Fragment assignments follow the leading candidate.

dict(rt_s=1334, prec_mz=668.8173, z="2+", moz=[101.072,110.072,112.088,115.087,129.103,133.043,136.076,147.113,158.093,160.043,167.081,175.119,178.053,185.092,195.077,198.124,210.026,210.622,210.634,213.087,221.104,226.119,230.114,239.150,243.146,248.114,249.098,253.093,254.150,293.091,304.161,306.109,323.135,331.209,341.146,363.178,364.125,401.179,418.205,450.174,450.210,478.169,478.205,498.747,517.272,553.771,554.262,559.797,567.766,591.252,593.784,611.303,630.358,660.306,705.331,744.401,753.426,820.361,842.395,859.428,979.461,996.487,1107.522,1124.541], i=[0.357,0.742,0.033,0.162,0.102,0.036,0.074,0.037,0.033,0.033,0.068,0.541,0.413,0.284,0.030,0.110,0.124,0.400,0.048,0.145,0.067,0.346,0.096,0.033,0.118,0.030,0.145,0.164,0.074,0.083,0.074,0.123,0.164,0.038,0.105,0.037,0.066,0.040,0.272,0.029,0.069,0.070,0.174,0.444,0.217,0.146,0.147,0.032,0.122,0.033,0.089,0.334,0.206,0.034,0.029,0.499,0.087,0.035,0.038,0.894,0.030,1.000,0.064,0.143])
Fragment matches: 175.12 -> y1, 304.16 -> y2, 418.21 -> y3, 517.27 -> y4, 630.36 -> y5, 744.40 -> y6, 859.43 -> y7, 996.49 -> y8, 498.75 -> y8^2, 1124.54 -> y9, 611.30 -> y10^2, 213.09 -> b2, 341.15 -> b3, 478.21 -> b4, 820.36 -> b7, 158.09 -> y1-NH3, 401.18 -> y3-NH3, 842.40 -> y7-NH3, 979.46 -> y8-NH3, 1107.52 -> y9-NH3, 553.77 -> y9-H2O^2, 554.26 -> y9-NH3^2, 195.08 -> b2-H2O, 323.14 -> b3-H2O, 185.09 -> a2, 450.21 -> a4, 660.31 -> precursor-NH3^2, 198.12 -> internal PQ-CO, 226.12 -> internal PQ, 253.09 -> internal HD, 363.18 -> internal PQH, 705.33 -> internal PQHDNL, 101.07 -> immonium Q, 110.07 -> immonium H, 112.09 -> immonium R-NH3
Best match: DPQHDNLVNER [confident, 99%]
Precursor neutral mass: 1335.620 Da

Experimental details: In terms of species, the sample is from Macrostomum lignano. The sample: strain: DV1; material: tail tissue; extract: deglycosylated. Digestion of the proteins employed trypsin. Fragment spectra were generated by HCD and measured on Q Exactive.